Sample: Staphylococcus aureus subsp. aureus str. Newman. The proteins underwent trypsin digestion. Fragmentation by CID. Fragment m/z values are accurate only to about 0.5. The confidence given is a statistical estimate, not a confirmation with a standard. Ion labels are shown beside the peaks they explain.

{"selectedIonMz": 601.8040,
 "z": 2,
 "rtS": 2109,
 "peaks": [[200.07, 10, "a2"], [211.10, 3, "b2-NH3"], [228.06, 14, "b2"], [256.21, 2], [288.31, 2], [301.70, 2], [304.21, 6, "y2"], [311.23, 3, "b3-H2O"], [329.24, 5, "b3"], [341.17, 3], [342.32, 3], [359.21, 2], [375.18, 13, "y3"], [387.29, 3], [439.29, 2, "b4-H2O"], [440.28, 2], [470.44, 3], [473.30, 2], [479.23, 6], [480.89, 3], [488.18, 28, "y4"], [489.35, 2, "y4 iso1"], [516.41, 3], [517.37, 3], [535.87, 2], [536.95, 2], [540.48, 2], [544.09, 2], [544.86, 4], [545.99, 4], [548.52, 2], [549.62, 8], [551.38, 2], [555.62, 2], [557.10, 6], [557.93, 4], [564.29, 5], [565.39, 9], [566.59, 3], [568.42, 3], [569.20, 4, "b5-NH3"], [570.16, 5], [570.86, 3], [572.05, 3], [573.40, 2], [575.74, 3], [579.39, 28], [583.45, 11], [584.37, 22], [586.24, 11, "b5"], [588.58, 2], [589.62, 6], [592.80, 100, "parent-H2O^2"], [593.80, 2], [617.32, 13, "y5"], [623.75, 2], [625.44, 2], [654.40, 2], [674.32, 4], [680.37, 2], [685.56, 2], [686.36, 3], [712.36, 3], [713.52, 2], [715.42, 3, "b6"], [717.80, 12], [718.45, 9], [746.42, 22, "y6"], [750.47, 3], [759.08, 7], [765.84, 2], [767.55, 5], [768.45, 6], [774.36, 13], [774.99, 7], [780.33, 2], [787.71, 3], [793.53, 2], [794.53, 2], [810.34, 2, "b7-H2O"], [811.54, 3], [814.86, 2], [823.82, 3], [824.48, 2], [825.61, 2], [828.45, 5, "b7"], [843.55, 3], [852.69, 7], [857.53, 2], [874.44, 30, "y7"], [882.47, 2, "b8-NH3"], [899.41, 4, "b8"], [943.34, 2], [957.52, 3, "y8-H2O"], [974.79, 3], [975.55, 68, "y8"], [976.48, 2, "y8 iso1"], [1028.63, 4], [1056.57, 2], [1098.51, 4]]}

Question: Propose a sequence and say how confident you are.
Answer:
1. NLTQEELAER 0.99